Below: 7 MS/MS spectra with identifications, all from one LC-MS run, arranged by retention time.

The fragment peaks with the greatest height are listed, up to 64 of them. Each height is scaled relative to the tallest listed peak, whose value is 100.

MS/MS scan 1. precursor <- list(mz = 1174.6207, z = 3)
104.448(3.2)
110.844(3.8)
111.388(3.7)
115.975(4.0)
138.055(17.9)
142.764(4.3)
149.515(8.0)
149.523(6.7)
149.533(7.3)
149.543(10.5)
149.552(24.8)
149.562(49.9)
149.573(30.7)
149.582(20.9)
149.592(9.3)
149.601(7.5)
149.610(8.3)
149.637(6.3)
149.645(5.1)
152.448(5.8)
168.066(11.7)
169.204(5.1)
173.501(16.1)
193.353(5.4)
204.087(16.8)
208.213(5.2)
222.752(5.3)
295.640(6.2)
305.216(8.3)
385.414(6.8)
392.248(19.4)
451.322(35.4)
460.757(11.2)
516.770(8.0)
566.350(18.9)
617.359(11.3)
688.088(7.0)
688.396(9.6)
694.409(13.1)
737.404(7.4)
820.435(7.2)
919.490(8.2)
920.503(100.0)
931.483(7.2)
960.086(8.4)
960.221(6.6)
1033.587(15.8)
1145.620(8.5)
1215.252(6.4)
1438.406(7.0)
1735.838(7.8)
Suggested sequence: (+304.21)-SPQAQDTLGSLAGGQTGC(+57.02)TIQLLPEQDK(+304.21), probability 90%
Taxon: Mus musculus
What each peak is:
104.448(3.2) (n/a)
110.844(3.8) (n/a)
111.388(3.7) (n/a)
115.975(4.0) (n/a)
138.055(17.9) (n/a)
142.764(4.3) (n/a)
149.515(8.0) (n/a)
149.523(6.7) (n/a)
149.533(7.3) (n/a)
149.543(10.5) (n/a)
149.552(24.8) (n/a)
149.562(49.9) (n/a)
149.573(30.7) (n/a)
149.582(20.9) (n/a)
149.592(9.3) (n/a)
149.601(7.5) (n/a)
149.610(8.3) (n/a)
149.637(6.3) (n/a)
149.645(5.1) (n/a)
152.448(5.8) (n/a)
168.066(11.7) (n/a)
169.204(5.1) (n/a)
173.501(16.1) (n/a)
193.353(5.4) (n/a)
204.087(16.8) (n/a)
208.213(5.2) (n/a)
222.752(5.3) (n/a)
295.640(6.2) (n/a)
305.216(8.3) (cleaved tag)
385.414(6.8) (n/a)
392.248(19.4) (b1)
451.322(35.4) (y1)
460.757(11.2) (y5++)
516.770(8.0) (n/a)
566.350(18.9) (y2)
617.359(11.3) (b3)
688.088(7.0) (n/a)
688.396(9.6) (b4)
694.409(13.1) (y3)
737.404(7.4) (n/a)
820.435(7.2) (n/a)
919.490(8.2) (n/a)
920.503(100.0) (y5)
931.483(7.2) (b6)
960.086(8.4) (n/a)
960.221(6.6) (n/a)
1033.587(15.8) (y6)
1145.620(8.5) (b8)
1215.252(6.4) (n/a)
1438.406(7.0) (n/a)
1735.838(7.8) (n/a)

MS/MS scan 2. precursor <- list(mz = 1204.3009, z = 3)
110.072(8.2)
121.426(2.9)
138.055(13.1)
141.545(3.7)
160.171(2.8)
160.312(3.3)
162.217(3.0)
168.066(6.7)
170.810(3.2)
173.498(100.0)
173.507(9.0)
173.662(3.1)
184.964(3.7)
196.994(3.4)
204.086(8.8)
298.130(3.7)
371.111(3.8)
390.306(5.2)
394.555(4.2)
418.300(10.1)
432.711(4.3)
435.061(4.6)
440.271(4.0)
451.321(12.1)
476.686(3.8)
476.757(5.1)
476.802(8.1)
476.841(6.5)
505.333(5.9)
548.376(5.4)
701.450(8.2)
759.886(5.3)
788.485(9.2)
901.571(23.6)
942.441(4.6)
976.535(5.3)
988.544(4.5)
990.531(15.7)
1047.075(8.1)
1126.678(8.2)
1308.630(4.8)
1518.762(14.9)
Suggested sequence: (+304.21)-ISPVSLPQC(+57.02)ATGEVVHIPIGPEDDTENK(+304.21), probability 90%
Taxon: Mus musculus
What each peak is:
110.072(8.2) (immonium H)
121.426(2.9) (n/a)
138.055(13.1) (n/a)
141.545(3.7) (n/a)
160.171(2.8) (n/a)
160.312(3.3) (n/a)
162.217(3.0) (n/a)
168.066(6.7) (n/a)
170.810(3.2) (n/a)
173.498(100.0) (n/a)
173.507(9.0) (n/a)
173.662(3.1) (n/a)
184.964(3.7) (n/a)
196.994(3.4) (n/a)
204.086(8.8) (n/a)
298.130(3.7) (n/a)
371.111(3.8) (n/a)
390.306(5.2) (a1)
394.555(4.2) (n/a)
418.300(10.1) (b1)
432.711(4.3) (n/a)
435.061(4.6) (n/a)
440.271(4.0) (n/a)
451.321(12.1) (y1)
476.686(3.8) (n/a)
476.757(5.1) (n/a)
476.802(8.1) (n/a)
476.841(6.5) (n/a)
505.333(5.9) (b2)
548.376(5.4) (n/a)
701.450(8.2) (b4)
759.886(5.3) (y11++)
788.485(9.2) (b5)
901.571(23.6) (b6)
942.441(4.6) (n/a)
976.535(5.3) (n/a)
988.544(4.5) (n/a)
990.531(15.7) (b16++)
1047.075(8.1) (b17++)
1126.678(8.2) (b8)
1308.630(4.8) (y9)
1518.762(14.9) (y11)

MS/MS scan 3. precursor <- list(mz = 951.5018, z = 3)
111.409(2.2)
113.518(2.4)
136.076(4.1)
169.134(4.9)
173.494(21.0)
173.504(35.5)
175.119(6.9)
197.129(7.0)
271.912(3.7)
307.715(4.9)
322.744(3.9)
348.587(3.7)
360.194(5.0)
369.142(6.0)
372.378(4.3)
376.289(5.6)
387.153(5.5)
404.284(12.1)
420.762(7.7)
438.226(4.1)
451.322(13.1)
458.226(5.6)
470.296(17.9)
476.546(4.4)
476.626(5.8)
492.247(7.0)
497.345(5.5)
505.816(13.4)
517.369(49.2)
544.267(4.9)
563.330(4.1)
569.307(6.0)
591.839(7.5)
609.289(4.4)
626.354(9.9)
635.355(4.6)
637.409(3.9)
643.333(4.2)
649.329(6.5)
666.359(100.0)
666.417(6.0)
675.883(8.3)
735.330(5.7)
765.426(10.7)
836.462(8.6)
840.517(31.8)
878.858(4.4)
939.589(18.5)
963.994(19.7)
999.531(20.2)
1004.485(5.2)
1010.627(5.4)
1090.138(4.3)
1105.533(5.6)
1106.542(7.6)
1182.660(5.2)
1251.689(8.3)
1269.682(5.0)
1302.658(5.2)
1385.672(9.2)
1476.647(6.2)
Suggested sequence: (+304.21)-VLPPEVADGSVVDDGVYAVPPPAER, probability 99%
Taxon: Mus musculus
What each peak is:
111.409(2.2) (n/a)
113.518(2.4) (n/a)
136.076(4.1) (immonium Y)
169.134(4.9) (VP-CO internal)
173.494(21.0) (n/a)
173.504(35.5) (n/a)
175.119(6.9) (y1)
197.129(7.0) (VP internal)
271.912(3.7) (n/a)
307.715(4.9) (n/a)
322.744(3.9) (n/a)
348.587(3.7) (n/a)
360.194(5.0) (n/a)
369.142(6.0) (n/a)
372.378(4.3) (n/a)
376.289(5.6) (a1)
387.153(5.5) (VDDG internal)
404.284(12.1) (b1)
420.762(7.7) (n/a)
438.226(4.1) (n/a)
451.322(13.1) (n/a)
458.226(5.6) (n/a)
470.296(17.9) (n/a)
476.546(4.4) (n/a)
476.626(5.8) (n/a)
492.247(7.0) (PPPAE internal)
497.345(5.5) (n/a)
505.816(13.4) (n/a)
517.369(49.2) (b2)
544.267(4.9) (n/a)
563.330(4.1) (n/a)
569.307(6.0) (y5)
591.839(7.5) (n/a)
609.289(4.4) (PPEVAD internal)
626.354(9.9) (n/a)
635.355(4.6) (n/a)
637.409(3.9) (n/a)
643.333(4.2) (n/a)
649.329(6.5) (y6-NH3)
666.359(100.0) (y6)
666.417(6.0) (n/a)
675.883(8.3) (n/a)
735.330(5.7) (n/a)
765.426(10.7) (y7)
836.462(8.6) (y8)
840.517(31.8) (b5)
878.858(4.4) (n/a)
939.589(18.5) (b6)
963.994(19.7) (n/a)
999.531(20.2) (y9)
1004.485(5.2) (n/a)
1010.627(5.4) (b7)
1090.138(4.3) (n/a)
1105.533(5.6) (n/a)
1106.542(7.6) (n/a)
1182.660(5.2) (b9)
1251.689(8.3) (b10-H2O)
1269.682(5.0) (n/a)
1302.658(5.2) (n/a)
1385.672(9.2) (y13)
1476.647(6.2) (n/a)

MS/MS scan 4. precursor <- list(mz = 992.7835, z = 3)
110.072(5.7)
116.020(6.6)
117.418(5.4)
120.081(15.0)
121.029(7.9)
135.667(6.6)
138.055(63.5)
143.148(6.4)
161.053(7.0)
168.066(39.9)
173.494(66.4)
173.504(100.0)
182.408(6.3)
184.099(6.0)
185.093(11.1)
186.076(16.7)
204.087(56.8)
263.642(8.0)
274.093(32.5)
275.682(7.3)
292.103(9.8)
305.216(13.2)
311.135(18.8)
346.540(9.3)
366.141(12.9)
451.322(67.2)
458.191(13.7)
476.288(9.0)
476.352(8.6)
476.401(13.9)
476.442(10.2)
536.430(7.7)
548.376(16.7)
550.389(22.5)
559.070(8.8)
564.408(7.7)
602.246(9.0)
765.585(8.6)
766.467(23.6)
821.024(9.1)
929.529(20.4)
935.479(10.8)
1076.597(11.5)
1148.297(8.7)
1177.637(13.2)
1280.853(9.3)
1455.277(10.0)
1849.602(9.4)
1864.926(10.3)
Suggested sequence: (+42.01)-AASGESGASGGGGSTEEAFM(+15.99)TFYSEVK(+304.21), probability 90%
Taxon: Mus musculus
What each peak is:
110.072(5.7) (n/a)
116.020(6.6) (n/a)
117.418(5.4) (n/a)
120.081(15.0) (immonium F)
121.029(7.9) (n/a)
135.667(6.6) (n/a)
138.055(63.5) (n/a)
143.148(6.4) (n/a)
161.053(7.0) (n/a)
168.066(39.9) (n/a)
173.494(66.4) (n/a)
173.504(100.0) (n/a)
182.408(6.3) (n/a)
184.099(6.0) (n/a)
185.093(11.1) (b2)
186.076(16.7) (n/a)
204.087(56.8) (n/a)
263.642(8.0) (n/a)
274.093(32.5) (n/a)
275.682(7.3) (n/a)
292.103(9.8) (n/a)
305.216(13.2) (cleaved tag)
311.135(18.8) (b4-H2O)
346.540(9.3) (n/a)
366.141(12.9) (n/a)
451.322(67.2) (y1)
458.191(13.7) (b5)
476.288(9.0) (n/a)
476.352(8.6) (n/a)
476.401(13.9) (n/a)
476.442(10.2) (n/a)
536.430(7.7) (n/a)
548.376(16.7) (n/a)
550.389(22.5) (y2)
559.070(8.8) (n/a)
564.408(7.7) (n/a)
602.246(9.0) (b7)
765.585(8.6) (n/a)
766.467(23.6) (y4)
821.024(9.1) (n/a)
929.529(20.4) (y5)
935.479(10.8) (n/a)
1076.597(11.5) (y6)
1148.297(8.7) (n/a)
1177.637(13.2) (y7)
1280.853(9.3) (n/a)
1455.277(10.0) (n/a)
1849.602(9.4) (n/a)
1864.926(10.3) (n/a)

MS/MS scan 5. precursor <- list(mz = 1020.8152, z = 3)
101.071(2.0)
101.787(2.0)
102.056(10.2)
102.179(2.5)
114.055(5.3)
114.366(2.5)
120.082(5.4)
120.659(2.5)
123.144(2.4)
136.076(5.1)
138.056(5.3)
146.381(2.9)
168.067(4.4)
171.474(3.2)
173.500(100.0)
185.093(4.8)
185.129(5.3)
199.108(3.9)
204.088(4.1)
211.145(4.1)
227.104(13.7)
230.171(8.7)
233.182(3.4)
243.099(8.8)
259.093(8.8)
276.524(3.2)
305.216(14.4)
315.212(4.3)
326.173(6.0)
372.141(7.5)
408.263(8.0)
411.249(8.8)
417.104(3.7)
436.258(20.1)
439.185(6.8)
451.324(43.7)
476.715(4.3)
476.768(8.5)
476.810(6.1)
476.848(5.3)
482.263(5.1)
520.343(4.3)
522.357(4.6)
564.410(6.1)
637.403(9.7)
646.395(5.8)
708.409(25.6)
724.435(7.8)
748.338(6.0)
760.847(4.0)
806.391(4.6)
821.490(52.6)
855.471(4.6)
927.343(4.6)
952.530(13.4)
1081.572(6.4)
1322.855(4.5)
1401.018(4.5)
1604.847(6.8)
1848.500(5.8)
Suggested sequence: (+42.01)-AEEPEPDLGVAEGSEDQALEMPSWK(+304.21), probability 90%
Taxon: Mus musculus
What each peak is:
101.071(2.0) (immonium Q)
101.787(2.0) (n/a)
102.056(10.2) (immonium E)
102.179(2.5) (n/a)
114.055(5.3) (b1)
114.366(2.5) (n/a)
120.082(5.4) (n/a)
120.659(2.5) (n/a)
123.144(2.4) (n/a)
136.076(5.1) (n/a)
138.056(5.3) (n/a)
146.381(2.9) (n/a)
168.067(4.4) (n/a)
171.474(3.2) (n/a)
173.500(100.0) (n/a)
185.093(4.8) (n/a)
185.129(5.3) (n/a)
199.108(3.9) (n/a)
204.088(4.1) (n/a)
211.145(4.1) (n/a)
227.104(13.7) (n/a)
230.171(8.7) (n/a)
233.182(3.4) (n/a)
243.099(8.8) (b2)
259.093(8.8) (n/a)
276.524(3.2) (n/a)
305.216(14.4) (cleaved tag)
315.212(4.3) (n/a)
326.173(6.0) (PDL internal)
372.141(7.5) (b3)
408.263(8.0) (n/a)
411.249(8.8) (y4++)
417.104(3.7) (n/a)
436.258(20.1) (n/a)
439.185(6.8) (PEPD internal)
451.324(43.7) (y1)
476.715(4.3) (n/a)
476.768(8.5) (y5++)
476.810(6.1) (n/a)
476.848(5.3) (n/a)
482.263(5.1) (PDLGV internal)
520.343(4.3) (n/a)
522.357(4.6) (n/a)
564.410(6.1) (n/a)
637.403(9.7) (y2)
646.395(5.8) (n/a)
708.409(25.6) (n/a)
724.435(7.8) (y3)
748.338(6.0) (n/a)
760.847(4.0) (n/a)
806.391(4.6) (n/a)
821.490(52.6) (y4)
855.471(4.6) (n/a)
927.343(4.6) (n/a)
952.530(13.4) (y5)
1081.572(6.4) (y6)
1322.855(4.5) (n/a)
1401.018(4.5) (n/a)
1604.847(6.8) (n/a)
1848.500(5.8) (n/a)

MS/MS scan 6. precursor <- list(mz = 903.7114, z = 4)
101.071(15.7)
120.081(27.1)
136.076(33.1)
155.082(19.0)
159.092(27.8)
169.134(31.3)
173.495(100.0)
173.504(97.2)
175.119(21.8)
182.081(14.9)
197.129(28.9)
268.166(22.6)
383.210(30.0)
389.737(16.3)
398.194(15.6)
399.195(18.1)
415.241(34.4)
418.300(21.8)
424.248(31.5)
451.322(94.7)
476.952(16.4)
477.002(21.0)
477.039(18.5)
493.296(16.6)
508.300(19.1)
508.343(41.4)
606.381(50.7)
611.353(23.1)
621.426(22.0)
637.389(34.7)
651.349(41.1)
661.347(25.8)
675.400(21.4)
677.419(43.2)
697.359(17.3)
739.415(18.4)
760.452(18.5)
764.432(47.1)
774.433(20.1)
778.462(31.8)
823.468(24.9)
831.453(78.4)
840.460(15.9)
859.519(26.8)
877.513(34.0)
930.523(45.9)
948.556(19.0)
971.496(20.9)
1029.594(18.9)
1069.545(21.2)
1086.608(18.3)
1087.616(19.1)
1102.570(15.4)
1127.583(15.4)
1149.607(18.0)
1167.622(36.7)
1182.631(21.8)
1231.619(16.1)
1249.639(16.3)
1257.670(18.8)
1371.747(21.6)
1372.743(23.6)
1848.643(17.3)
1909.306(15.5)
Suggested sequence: (+304.21)-STLATSSSQPVWLTAMDC(+57.02)PTSGVVGLVNC(+57.02)LR, probability 90%
Taxon: Mus musculus
What each peak is:
101.071(15.7) (immonium Q)
120.081(27.1) (n/a)
136.076(33.1) (n/a)
155.082(19.0) (n/a)
159.092(27.8) (immonium W)
169.134(31.3) (n/a)
173.495(100.0) (n/a)
173.504(97.2) (n/a)
175.119(21.8) (y1)
182.081(14.9) (n/a)
197.129(28.9) (n/a)
268.166(22.6) (n/a)
383.210(30.0) (PVW internal)
389.737(16.3) (n/a)
398.194(15.6) (n/a)
399.195(18.1) (n/a)
415.241(34.4) (n/a)
418.300(21.8) (n/a)
424.248(31.5) (n/a)
451.322(94.7) (n/a)
476.952(16.4) (n/a)
477.002(21.0) (n/a)
477.039(18.5) (n/a)
493.296(16.6) (b2)
508.300(19.1) (n/a)
508.343(41.4) (n/a)
606.381(50.7) (b3)
611.353(23.1) (n/a)
621.426(22.0) (n/a)
637.389(34.7) (n/a)
651.349(41.1) (n/a)
661.347(25.8) (y5)
675.400(21.4) (n/a)
677.419(43.2) (b4)
697.359(17.3) (n/a)
739.415(18.4) (n/a)
760.452(18.5) (b5-H2O)
764.432(47.1) (n/a)
774.433(20.1) (y6)
778.462(31.8) (b5)
823.468(24.9) (n/a)
831.453(78.4) (y7)
840.460(15.9) (n/a)
859.519(26.8) (n/a)
877.513(34.0) (n/a)
930.523(45.9) (y8)
948.556(19.0) (n/a)
971.496(20.9) (n/a)
1029.594(18.9) (y9)
1069.545(21.2) (n/a)
1086.608(18.3) (y10)
1087.616(19.1) (y10 13C)
1102.570(15.4) (n/a)
1127.583(15.4) (n/a)
1149.607(18.0) (b9-H2O)
1167.622(36.7) (b9)
1182.631(21.8) (n/a)
1231.619(16.1) (n/a)
1249.639(16.3) (n/a)
1257.670(18.8) (y12-NH3)
1371.747(21.6) (y13)
1372.743(23.6) (y13 13C)
1848.643(17.3) (n/a)
1909.306(15.5) (n/a)

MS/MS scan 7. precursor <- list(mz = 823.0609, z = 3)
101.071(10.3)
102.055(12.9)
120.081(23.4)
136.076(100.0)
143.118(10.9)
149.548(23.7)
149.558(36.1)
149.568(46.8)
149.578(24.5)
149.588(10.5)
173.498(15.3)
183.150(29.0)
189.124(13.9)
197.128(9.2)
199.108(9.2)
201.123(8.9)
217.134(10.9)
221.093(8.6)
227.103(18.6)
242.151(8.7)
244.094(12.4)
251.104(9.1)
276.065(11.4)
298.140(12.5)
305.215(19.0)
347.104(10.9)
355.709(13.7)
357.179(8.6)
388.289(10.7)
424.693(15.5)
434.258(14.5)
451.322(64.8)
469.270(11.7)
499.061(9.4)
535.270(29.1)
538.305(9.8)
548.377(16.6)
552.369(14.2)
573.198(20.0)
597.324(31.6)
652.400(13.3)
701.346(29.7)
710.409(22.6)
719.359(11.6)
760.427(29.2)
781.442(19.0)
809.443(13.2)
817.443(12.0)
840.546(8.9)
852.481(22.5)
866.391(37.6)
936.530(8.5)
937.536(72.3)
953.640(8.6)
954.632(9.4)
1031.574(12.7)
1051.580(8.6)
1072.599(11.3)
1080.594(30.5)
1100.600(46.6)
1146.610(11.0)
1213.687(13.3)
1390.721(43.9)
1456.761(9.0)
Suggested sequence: (+304.21)-EYLNLYLQDSPEAC(+57.02)DYGL, probability 90%
Taxon: Mus musculus
What each peak is:
101.071(10.3) (immonium Q)
102.055(12.9) (immonium E)
120.081(23.4) (n/a)
136.076(100.0) (immonium Y)
143.118(10.9) (n/a)
149.548(23.7) (n/a)
149.558(36.1) (n/a)
149.568(46.8) (n/a)
149.578(24.5) (n/a)
149.588(10.5) (n/a)
173.498(15.3) (n/a)
183.150(29.0) (n/a)
189.124(13.9) (y2)
197.128(9.2) (n/a)
199.108(9.2) (n/a)
201.123(8.9) (n/a)
217.134(10.9) (n/a)
221.093(8.6) (n/a)
227.103(18.6) (n/a)
242.151(8.7) (n/a)
244.094(12.4) (n/a)
251.104(9.1) (n/a)
276.065(11.4) (n/a)
298.140(12.5) (PEA internal)
305.215(19.0) (cleaved tag)
347.104(10.9) (AC(+57.02)D internal)
355.709(13.7) (n/a)
357.179(8.6) (LQD internal)
388.289(10.7) (n/a)
424.693(15.5) (n/a)
434.258(14.5) (b1)
451.322(64.8) (n/a)
469.270(11.7) (n/a)
499.061(9.4) (n/a)
535.270(29.1) (n/a)
538.305(9.8) (n/a)
548.377(16.6) (n/a)
552.369(14.2) (n/a)
573.198(20.0) (PEAC(+57.02)D internal)
597.324(31.6) (b2)
652.400(13.3) (n/a)
701.346(29.7) (n/a)
710.409(22.6) (b3)
719.359(11.6) (n/a)
760.427(29.2) (n/a)
781.442(19.0) (n/a)
809.443(13.2) (n/a)
817.443(12.0) (n/a)
840.546(8.9) (n/a)
852.481(22.5) (n/a)
866.391(37.6) (n/a)
936.530(8.5) (n/a)
937.536(72.3) (b5)
953.640(8.6) (n/a)
954.632(9.4) (n/a)
1031.574(12.7) (n/a)
1051.580(8.6) (n/a)
1072.599(11.3) (a6)
1080.594(30.5) (n/a)
1100.600(46.6) (b6)
1146.610(11.0) (n/a)
1213.687(13.3) (b7)
1390.721(43.9) (n/a)
1456.761(9.0) (b9)

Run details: The sample derives from Mus musculus. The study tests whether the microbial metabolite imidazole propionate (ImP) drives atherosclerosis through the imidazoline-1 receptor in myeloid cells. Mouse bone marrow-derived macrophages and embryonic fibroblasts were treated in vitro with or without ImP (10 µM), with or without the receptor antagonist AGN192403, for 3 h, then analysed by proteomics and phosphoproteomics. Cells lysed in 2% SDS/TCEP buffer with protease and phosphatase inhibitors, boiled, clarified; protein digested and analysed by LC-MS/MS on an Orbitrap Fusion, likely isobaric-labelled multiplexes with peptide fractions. Digested with trypsin. Recorded with HCD fragmentation (instrument: Orbitrap Fusion).